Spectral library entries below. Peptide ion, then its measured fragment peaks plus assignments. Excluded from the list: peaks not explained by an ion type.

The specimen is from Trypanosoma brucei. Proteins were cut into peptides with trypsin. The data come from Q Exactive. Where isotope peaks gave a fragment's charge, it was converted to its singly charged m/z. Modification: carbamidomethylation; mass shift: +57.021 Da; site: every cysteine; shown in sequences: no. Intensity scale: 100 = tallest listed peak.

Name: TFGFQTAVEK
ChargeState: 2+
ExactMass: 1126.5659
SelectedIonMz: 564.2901
productMz: [101.072,102.056,120.081,129.103,130.087,147.113,177.102,205.098,221.129,249.124,258.145,276.157,306.145,333.155,375.225,446.263,547.310,658.343,675.369,822.438,879.459]
relInt: [8,3,31,15,4,10,9,3,100,14,9,9,9,3,6,5,12,5,10,10,59]
ann: ["imm(Q)","imm(E)","imm(F)","y1-H2O","y1-NH3","y1","FG-CO internal","FG internal","a2","b2","y2-H2O","y2","b3","GFQ internal","y3","y4","y5","y6-NH3","y6","y7","y8"]
Estimated probability: 99%

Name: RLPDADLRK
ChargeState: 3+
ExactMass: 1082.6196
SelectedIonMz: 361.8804
productMz: [112.087,129.103,130.087,147.113,175.119,208.653,242.199,253.166,266.167,270.193,301.685,303.213,416.299,482.273,531.325,553.310,668.333]
relInt: [16,65,35,37,40,22,13,13,11,75,19,9,52,100,41,9,17]
ann: ["imm(R-NH3)","y1-H2O","y1-NH3","y1","b3-H2O^2","y3^2","a2","b2-NH3","y4^2","b2","y5^2","y2","y3","b4","y4","b5","b6"]
Estimated probability: 99%

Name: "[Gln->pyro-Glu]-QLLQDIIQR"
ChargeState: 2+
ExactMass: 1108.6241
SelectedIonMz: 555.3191
productMz: [101.072,175.119,197.127,303.177,357.176,377.715,416.261,529.346,581.291,644.375,755.407,772.429]
relInt: [14,41,5,30,8,13,39,23,10,100,10,37]
ann: ["imm(Q)","y1","a2","y2","LQD internal","y6-H2O^2","y3","y4","b5","y5","y6-NH3","y6"]
Estimated probability: 99%

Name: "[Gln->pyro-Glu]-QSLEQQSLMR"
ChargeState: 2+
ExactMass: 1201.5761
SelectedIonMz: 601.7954
productMz: [101.072,102.056,173.129,175.119,201.124,240.099,243.134,258.109,294.146,306.160,312.156,419.244,441.196,506.276,634.334,744.381,745.366,762.393,891.439]
relInt: [23,33,21,85,25,25,38,18,17,48,22,28,21,99,97,21,32,100,26]
ann: ["imm(Q)","imm(E)","SL-CO internal","y1","SL internal","EQ-H2O internal","LE internal","EQ internal","b3-H2O","y2","b3","y3","b4","y4","y5","y6-H2O","y6-NH3","y6","y7"]
Estimated probability: 99%